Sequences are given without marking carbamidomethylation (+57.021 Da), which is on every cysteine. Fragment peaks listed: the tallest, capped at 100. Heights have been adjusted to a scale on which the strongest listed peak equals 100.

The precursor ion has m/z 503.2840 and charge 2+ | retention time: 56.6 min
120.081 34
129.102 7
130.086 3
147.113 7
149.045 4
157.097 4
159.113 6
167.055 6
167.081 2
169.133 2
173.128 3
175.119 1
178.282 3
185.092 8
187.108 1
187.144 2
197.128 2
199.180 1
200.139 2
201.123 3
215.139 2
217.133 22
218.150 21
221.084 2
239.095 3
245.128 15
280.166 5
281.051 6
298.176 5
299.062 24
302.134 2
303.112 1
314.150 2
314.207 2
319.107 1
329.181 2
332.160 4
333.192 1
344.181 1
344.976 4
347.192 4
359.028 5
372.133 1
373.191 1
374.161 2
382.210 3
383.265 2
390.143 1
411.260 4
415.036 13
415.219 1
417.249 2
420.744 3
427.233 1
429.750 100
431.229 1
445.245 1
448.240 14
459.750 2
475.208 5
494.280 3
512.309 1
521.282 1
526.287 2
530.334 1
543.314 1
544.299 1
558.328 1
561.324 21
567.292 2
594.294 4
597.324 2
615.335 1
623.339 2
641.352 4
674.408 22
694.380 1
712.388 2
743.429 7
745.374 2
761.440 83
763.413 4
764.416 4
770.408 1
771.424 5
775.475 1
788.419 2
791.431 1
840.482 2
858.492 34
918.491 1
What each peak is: y1 +K 147.11, y2 +A 218.15, y3 +E 347.19, y4 +T 448.24, y5 +L 561.32, y6 +L 674.41, y7 +S 761.44, y8 +P 858.49, y8++ 429.75, b2 +FP 245.13, b3 +S 332.16, b4 +L 445.25, b5 +L 558.33, b7 +TE 788.42, y1-H2O 129.10, y1-NH3 130.09, y2-H2O 200.14, y2-NH3 201.12, y3-H2O 329.18, y5-H2O 543.31, y5-NH3 544.30, y7-H2O 743.43, y8-H2O 840.48, y8-H2O++ 420.74, b3-H2O 314.15, b4-H2O 427.23, b7-H2O 770.41, a2 217.13, a4 417.25, a5 530.33, p-H2O++ 494.28, int PS-CO 157.10, int PS-H2O 167.08, int PS 185.09, int LT-CO 187.14, int LT-H2O 197.13, int LT 215.14, int PSL-H2O 280.17, int PSL 298.18, int TEA 302.13, int SLL 314.21, int LTE 344.18, int PSLL 411.26, int LTEA 415.22, int PSLLT 512.31, int PSLLTE 641.35, Imm-F 120.08
First choice: FPSLLTEAK
Conf.: 99%
Modifications: none; Formula: C47H76N10O14; Calculated monoisotopic mass: 1004.5542 Da; Mass error: -0.8 ppm; Backbone bonds with an ion: 8 of 8; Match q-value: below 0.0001; Source protein: DCN1-like protein 3 (DCUN1D3, Q8IWE4); Protein positions: 166-174; Protein's organism: Homo sapiens; Measured neutral mass: 1004.553 Da; Order taken from the database: none

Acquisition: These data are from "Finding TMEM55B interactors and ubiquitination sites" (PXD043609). Organism: Homo sapiens. Recorded for this sample: strain: U2OS; material: cells; genotype: overexpression of TMEM55B-GFP; extract: GFP immunoprecipitation, gel bands. For digestion, trypsin was used. Acquired on Orbitrap Fusion Lumos with HCD.